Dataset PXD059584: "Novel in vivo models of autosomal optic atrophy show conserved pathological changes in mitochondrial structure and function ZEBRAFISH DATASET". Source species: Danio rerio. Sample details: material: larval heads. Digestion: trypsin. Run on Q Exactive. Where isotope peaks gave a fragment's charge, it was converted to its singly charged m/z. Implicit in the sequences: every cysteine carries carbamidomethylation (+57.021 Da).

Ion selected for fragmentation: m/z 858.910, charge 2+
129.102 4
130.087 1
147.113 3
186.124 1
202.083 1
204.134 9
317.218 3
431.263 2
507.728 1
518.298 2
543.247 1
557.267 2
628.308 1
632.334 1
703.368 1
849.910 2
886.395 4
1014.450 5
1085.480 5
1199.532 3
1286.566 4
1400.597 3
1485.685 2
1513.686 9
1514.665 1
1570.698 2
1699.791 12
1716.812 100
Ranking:
1. RAAEEAEEQANSNLGK | almost certain
Mods: none
Bonds covered: 10 of 15
What each peak is:
147.11 y1
204.13 y2
317.22 y3
431.26 y4
518.30 y5
632.33 y6
703.37 y7
557.27 b5
628.31 b6
886.40 b8
1014.45 b9
507.73 b9++
1085.48 b10
543.25 b10++
1199.53 b11
1286.57 b12
1400.60 b13
1513.69 b14
1570.70 b15
129.10 y1-H2O
130.09 y1-NH3
186.12 y2-H2O
1485.69 a14
849.91 prec-H2O++
1716.81 prec